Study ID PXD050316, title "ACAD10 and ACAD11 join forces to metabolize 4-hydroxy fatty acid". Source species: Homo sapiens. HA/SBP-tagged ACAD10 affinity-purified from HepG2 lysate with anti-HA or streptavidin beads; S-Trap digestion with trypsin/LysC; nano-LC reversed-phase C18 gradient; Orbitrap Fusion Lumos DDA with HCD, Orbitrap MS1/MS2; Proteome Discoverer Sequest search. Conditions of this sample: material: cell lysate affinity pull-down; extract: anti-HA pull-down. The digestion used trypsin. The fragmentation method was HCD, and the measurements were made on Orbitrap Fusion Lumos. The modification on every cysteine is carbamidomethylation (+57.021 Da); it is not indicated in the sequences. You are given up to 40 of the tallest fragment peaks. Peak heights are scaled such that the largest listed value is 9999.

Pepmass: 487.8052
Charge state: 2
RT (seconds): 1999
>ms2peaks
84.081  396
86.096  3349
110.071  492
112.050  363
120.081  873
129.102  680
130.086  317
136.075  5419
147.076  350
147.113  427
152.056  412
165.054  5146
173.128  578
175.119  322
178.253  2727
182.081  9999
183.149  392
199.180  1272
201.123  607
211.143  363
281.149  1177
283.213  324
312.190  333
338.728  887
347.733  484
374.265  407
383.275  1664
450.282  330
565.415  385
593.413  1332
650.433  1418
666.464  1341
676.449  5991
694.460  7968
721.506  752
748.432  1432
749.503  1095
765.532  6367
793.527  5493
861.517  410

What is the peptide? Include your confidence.
* IIRPLTVY (99%)

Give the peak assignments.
{"86.10": "Imm-L/I", "136.08": "Imm-Y", "173.13": "internal TV-CO", "182.08": "y1+", "183.15": "internal PL-CO", "199.18": "a2+", "201.12": "internal TV", "211.14": "internal PL", "281.15": "y2+", "312.19": "internal PLT", "338.73": "b6-H2O++", "347.73": "b6++", "383.28": "b3+", "565.42": "a5+", "593.41": "b5+", "666.46": "a6+", "676.45": "b6-H2O+", "694.46": "b6+", "748.43": "y6+", "765.53": "a7+", "793.53": "b7+", "861.52": "y7+"}

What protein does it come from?
Acyl-CoA dehydrogenase family member 10 (ACAD10, Q6JQN1), residues 868 to 875.

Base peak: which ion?
The peak at m/z 182.081 belongs to y1+, i.e. the last residue (Y), charge 1+.

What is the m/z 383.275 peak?
That peak, m/z 383.275, is b3+: the first 3 residues (IIR), charge 1+.